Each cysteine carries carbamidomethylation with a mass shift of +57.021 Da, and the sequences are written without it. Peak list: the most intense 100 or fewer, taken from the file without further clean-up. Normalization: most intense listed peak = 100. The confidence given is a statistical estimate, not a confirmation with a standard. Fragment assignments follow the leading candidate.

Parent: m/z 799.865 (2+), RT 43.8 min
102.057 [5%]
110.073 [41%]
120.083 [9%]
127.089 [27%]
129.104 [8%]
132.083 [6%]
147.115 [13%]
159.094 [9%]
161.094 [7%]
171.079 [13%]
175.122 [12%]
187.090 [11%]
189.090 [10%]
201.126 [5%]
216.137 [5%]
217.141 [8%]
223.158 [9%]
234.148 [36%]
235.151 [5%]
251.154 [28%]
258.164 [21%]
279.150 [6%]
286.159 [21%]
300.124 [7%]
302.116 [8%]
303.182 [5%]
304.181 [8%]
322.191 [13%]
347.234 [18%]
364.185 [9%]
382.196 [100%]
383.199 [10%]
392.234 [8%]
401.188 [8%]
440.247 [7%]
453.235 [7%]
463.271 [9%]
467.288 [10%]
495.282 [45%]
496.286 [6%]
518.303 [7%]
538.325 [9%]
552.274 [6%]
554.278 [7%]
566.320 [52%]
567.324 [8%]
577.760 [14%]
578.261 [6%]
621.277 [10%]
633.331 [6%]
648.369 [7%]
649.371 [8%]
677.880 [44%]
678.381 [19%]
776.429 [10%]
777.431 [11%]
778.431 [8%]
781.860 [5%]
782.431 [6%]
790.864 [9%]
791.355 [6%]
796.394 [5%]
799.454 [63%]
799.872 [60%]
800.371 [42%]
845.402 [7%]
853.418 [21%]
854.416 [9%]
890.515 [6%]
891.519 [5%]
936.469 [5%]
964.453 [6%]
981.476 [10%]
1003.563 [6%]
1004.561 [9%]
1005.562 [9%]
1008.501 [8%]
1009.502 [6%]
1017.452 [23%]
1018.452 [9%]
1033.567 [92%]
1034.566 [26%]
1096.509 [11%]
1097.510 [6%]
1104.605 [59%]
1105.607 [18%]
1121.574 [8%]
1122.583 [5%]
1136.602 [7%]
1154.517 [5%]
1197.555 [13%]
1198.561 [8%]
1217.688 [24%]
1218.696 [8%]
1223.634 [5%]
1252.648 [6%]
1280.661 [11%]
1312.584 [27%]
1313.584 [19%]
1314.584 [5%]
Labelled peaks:
ion	m/z
imm(E)	102.057
imm(H)	110.073
imm(F)	120.083
y1	175.122
y3	303.182
y4	440.247
y10²⁺	577.760
y10²⁺ iso1	578.261
y11²⁺	621.277
precursor-H2O²⁺	790.864
precursor-NH3²⁺	791.355
y7	845.402
y9	1017.452
y9 iso1	1018.452
y10	1154.517
Leading candidate: LN[Ammonia-loss]FSHGDFEEHGAR (0.40)

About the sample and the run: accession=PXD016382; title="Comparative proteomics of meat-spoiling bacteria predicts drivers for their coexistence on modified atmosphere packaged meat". Experimental condition: material: bacterial cells; medium: meat simulation medium; time: exponential growth phase. The protein sample was treated with trypsin for digestion. MS/MS on Q Exactive HF-X, fragmentation by HCD.